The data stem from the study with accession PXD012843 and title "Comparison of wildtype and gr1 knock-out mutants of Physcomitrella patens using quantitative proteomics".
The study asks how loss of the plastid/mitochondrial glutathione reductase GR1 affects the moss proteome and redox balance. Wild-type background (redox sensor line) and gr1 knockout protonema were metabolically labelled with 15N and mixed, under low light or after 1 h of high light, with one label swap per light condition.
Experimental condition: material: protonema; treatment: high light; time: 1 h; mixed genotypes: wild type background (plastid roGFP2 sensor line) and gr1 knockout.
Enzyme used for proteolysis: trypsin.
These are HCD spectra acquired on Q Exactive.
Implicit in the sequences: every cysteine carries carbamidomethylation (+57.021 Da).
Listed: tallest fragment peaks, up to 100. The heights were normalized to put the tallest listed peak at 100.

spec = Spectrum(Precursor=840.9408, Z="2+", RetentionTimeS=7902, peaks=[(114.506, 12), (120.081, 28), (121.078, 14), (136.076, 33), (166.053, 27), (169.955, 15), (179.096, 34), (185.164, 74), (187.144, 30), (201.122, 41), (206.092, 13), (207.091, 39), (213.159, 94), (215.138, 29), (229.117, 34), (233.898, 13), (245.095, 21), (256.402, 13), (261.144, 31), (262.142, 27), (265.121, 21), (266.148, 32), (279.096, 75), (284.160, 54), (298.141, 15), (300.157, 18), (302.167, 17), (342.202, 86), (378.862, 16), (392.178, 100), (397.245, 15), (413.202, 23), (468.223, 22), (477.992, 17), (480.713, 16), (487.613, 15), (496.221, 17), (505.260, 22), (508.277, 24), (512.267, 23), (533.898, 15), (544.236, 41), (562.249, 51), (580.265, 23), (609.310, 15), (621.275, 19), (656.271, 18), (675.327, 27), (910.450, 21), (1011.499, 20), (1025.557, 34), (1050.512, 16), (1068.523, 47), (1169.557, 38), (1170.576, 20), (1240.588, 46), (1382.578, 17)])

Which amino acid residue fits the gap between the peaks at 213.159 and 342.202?
Gap: 129.043 | Match: glutamate (E) | Residue mass: 129.043

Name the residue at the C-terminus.
Residue: lysine (K).

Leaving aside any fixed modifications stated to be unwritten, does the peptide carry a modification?
Nope.

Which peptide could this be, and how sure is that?
IVEVATGTTDSVFVDK - 0.99

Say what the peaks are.
120.08 (imm. F) | 185.16 (a2) | 213.16 (b2) | 262.14 (y2) | 300.16 (int(EVA)) | 342.20 (b3) | 508.28 (y4) | 910.45 (y8) | 1011.50 (y9) | 1050.51 (y10-H2O) | 1068.52 (y10) | 1169.56 (y11)

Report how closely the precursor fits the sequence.
The theoretical m/z is 840.9382, which gives an error of +3.1 ppm.

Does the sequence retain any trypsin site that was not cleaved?
There are none.